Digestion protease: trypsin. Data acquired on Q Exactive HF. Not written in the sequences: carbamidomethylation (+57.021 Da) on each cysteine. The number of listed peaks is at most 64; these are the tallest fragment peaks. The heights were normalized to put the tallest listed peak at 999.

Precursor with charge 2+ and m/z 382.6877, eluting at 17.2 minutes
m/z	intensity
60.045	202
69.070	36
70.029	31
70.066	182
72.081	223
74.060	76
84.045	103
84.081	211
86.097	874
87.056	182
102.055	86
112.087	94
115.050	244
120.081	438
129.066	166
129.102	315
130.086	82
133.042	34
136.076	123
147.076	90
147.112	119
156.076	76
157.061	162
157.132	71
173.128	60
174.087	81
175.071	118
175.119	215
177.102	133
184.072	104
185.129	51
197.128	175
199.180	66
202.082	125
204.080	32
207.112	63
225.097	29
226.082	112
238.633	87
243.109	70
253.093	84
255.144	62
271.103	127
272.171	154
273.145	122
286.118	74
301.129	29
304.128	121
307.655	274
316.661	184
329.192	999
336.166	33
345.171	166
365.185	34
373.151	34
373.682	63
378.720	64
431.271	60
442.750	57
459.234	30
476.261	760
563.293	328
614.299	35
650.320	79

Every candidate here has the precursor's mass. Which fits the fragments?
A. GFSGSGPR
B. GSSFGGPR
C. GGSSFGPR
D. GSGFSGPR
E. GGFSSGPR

Answer: C

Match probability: 0.99
Fragment ions:
m/z 175.119: y1
m/z 272.171: y2
m/z 329.192: y3
m/z 476.261: y4
m/z 238.633: y4++
m/z 563.293: y5
m/z 650.320: y6
m/z 115.050: b2
m/z 202.082: b3
m/z 255.144: y2-NH3
m/z 459.234: y4-NH3
m/z 273.145: y5-H2O++
m/z 316.661: y6-H2O++
m/z 345.171: y7-H2O++
m/z 184.072: b3-H2O
m/z 271.103: b4-H2O
m/z 87.056: a2
m/z 174.087: a3
m/z 373.682: parent-H2O++
m/z 147.076: SS-CO internal
m/z 157.061: SS-H2O internal
m/z 175.071: SS internal
m/z 60.045: immonium S
m/z 70.066: immonium P
m/z 112.087: immonium R-NH3
m/z 120.081: immonium F